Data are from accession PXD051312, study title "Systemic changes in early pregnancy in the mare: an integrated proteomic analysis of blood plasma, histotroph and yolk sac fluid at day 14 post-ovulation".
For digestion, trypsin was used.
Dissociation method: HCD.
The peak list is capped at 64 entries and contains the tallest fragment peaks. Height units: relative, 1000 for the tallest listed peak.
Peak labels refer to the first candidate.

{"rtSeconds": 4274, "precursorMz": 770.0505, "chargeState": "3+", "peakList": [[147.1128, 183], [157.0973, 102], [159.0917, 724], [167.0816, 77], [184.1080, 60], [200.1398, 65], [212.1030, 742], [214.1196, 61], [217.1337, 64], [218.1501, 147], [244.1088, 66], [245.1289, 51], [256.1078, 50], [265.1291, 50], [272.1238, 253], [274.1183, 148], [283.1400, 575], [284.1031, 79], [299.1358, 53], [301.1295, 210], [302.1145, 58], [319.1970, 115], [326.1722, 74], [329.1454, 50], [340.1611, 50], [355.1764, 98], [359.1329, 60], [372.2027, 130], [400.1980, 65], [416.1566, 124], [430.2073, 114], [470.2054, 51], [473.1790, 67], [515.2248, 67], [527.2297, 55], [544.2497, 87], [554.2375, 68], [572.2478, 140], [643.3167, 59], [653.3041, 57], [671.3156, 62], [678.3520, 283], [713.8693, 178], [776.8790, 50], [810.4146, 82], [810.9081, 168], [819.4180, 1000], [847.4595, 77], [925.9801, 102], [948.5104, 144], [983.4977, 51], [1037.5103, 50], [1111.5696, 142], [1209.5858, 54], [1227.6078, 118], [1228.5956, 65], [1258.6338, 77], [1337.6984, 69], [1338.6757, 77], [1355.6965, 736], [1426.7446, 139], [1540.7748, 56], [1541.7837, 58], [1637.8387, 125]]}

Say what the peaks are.
  147.1128 y1+
  157.0973 b2+
  159.0917 Imm-W
  184.1080 PN-CO internal
  200.1398 y2-H2O+
  212.1030 PN internal
  214.1196 GGV internal
  217.1337 PF-CO internal
  218.1501 y2+
  244.1088 WG internal
  245.1289 PF internal
  272.1238 b3+
  274.1183 DW-CO internal
  283.1400 PNA internal
  301.1295 WGG internal
  302.1145 DW internal
  319.1970 y3+
  359.1329 GDW internal
  400.1980 WGGV internal
  416.1566 GDWG internal
  430.2073 NAPF internal
  515.2248 b5+
  544.2497 a6+
  554.2375 b6-H2O+
  572.2478 b6+
  643.3167 a7+
  653.3041 b7-H2O+
  671.3156 b7+
  678.3520 y12++
  713.8693 y13++
  810.4146 y15-H2O++
  810.9081 y15-NH3++
  819.4180 y15++
  847.4595 y8+
  925.9801 y18++
  948.5104 y9+
  1111.5696 y10+
  1258.6338 y11+
  1338.6757 y12-NH3+
  1355.6965 y12+
  1426.7446 y13+
  1540.7748 y14+
  1541.7837 y14+ iso1
  1637.8387 y15+

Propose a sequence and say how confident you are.
VGDWGGVPNAPFYTARETATAK
Match probability: 99%

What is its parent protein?
Tartrate-resistant acid phosphatase type 5 (ACP5, F6WFF6), residues 31 to 52.

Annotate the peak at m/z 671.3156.
The annotation at m/z 671.3156 is b7+, which stands for the first 7 residues (VGDWGGV), charge 1+.

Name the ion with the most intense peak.
Peak at m/z 819.4180, assigned y15++: the last 15 residues (PNAPFYTARETATAK), charge 2+.

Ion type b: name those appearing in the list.
b2, b3, b5, b6 and b7.